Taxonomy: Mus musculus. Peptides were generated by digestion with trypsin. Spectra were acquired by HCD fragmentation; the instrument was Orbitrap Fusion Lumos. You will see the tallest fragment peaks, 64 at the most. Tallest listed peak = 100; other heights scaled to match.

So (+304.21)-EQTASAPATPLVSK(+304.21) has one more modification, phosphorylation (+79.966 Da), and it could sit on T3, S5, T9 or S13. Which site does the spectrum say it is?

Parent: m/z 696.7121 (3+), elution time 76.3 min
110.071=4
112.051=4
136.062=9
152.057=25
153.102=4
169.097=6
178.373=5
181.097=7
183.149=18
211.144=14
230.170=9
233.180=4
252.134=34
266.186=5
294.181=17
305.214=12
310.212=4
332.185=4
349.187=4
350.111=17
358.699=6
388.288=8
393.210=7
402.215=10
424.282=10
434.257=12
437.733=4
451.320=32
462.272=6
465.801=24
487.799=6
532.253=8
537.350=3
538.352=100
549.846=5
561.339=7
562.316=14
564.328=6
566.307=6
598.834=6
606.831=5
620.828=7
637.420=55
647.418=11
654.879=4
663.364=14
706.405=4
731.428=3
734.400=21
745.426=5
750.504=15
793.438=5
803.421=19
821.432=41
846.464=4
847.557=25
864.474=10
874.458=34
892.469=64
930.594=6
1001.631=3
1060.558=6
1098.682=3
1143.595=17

The evidence from y8^2 at 598.834, b5 at 821.432 and b6 at 892.469 fits T9 and not S5. Take y2 at 538.352, y3 at 637.420 and y5 at 847.557: this evidence fits T9 and not S13. On the basis of b4 at 734.400, b5 at 821.432 and b6 at 892.469, the site that fits is T9, not T3. The modification lies on T9, hence (+304.21)-EQTASAPAT(+79.97)PLVSK(+304.21).

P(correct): 0.99
Interpreted peaks:
m/z 169.097: AP internal
m/z 183.149: PL-CO internal
m/z 211.144: PL internal
m/z 305.214: tag ion
m/z 310.212: y3-H2O^2
m/z 350.111: PAT(+79.97) internal
m/z 424.282: y5^2
m/z 434.257: b1
m/z 451.320: y1
m/z 465.801: y6-H3PO4^2
m/z 538.352: y2
m/z 549.846: y8-H3PO4^2
m/z 562.316: b2
m/z 598.834: y8^2
m/z 637.420: y3
m/z 663.364: b3
m/z 706.405: a4
m/z 734.400: b4
m/z 750.504: y4
m/z 793.438: a5
m/z 803.421: b5-H2O
m/z 821.432: b5
m/z 847.557: y5
m/z 864.474: a6
m/z 874.458: b6-H2O
m/z 892.469: b6
m/z 930.594: y6-H3PO4
m/z 1001.631: y7-H3PO4
m/z 1060.558: b8
m/z 1098.682: y8-H3PO4
m/z 1143.595: b9-H3PO4